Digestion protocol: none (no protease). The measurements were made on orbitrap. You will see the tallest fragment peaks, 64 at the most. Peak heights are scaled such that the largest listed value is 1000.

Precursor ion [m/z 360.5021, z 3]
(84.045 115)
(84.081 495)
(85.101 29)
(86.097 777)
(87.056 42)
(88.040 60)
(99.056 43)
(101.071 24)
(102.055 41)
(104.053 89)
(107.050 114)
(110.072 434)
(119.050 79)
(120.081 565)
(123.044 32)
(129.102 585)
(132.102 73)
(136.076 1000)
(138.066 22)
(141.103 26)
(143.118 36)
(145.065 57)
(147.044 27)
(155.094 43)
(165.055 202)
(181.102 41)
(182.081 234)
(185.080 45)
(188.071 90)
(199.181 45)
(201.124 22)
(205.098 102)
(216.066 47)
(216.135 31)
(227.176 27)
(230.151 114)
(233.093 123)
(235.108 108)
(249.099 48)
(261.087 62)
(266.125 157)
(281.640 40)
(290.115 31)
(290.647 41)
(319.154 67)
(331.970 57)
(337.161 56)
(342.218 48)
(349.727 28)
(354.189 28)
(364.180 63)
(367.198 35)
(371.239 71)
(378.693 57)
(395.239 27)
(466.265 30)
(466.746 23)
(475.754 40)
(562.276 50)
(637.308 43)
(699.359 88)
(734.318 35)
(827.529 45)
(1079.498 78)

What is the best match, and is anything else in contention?
HQAKDFGNY (confidence 99%)

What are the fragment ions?
84.045: Imm-Q-NH3
84.081: Imm-K-NH3
87.056: Imm-N
88.040: Imm-D
101.071: Imm-Q
110.072: Imm-H
120.081: Imm-F
136.076: Imm-Y
182.081: y1
249.099: b2-NH3
266.125: b2
281.640: b5-H2O^2
290.647: b5^2
319.154: b3-H2O
337.161: b3
364.180: b6^2
562.276: b5-H2O
1079.498: precursor

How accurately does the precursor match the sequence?
From the calculated m/z, 360.5017, an error of +1.2 ppm follows.

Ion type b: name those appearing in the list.
b2, b3, b5 and b6.

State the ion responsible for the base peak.
m/z 136.076 is Imm-Y: the immonium ion of tyrosine.